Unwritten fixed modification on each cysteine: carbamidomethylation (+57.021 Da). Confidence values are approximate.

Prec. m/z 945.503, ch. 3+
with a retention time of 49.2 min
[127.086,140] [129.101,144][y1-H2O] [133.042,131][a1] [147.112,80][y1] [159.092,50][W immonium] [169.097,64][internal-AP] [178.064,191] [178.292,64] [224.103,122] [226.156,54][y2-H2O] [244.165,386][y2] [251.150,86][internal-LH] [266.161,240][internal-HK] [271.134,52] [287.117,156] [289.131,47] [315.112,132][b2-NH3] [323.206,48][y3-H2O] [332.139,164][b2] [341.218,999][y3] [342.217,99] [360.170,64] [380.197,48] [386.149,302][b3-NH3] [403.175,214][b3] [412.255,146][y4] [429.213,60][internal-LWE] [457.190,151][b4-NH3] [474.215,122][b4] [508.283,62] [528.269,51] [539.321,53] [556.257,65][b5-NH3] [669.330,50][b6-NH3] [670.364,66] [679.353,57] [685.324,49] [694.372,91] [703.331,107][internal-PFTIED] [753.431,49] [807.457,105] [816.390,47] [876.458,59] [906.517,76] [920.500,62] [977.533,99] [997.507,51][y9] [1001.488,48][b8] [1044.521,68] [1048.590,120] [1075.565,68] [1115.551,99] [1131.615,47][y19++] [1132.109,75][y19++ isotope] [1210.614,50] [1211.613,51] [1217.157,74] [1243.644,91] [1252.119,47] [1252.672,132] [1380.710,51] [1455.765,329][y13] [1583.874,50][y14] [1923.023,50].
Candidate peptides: {"CK(+43.01)AAVLWELHKPFTIEDIEVAPPK": "80%", "(+43.01)-CKAAVLWELHKPFTIEDIEVAPPK": "5%"}
From protein: Alcohol dehydrogenase 1 (Adh1, P00329)
Position in protein: 10-33
Observed mass: 2833.487 Da

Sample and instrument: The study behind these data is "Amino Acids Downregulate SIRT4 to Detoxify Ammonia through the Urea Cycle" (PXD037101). Sample: Mus musculus. Conditions of this sample: material: liver; extract: carbamyl-lysine peptide immunoenrichment. The proteins underwent trypsin digestion. The peptide ions were fragmented by HCD; the mass spectrometer was Orbitrap Fusion Lumos.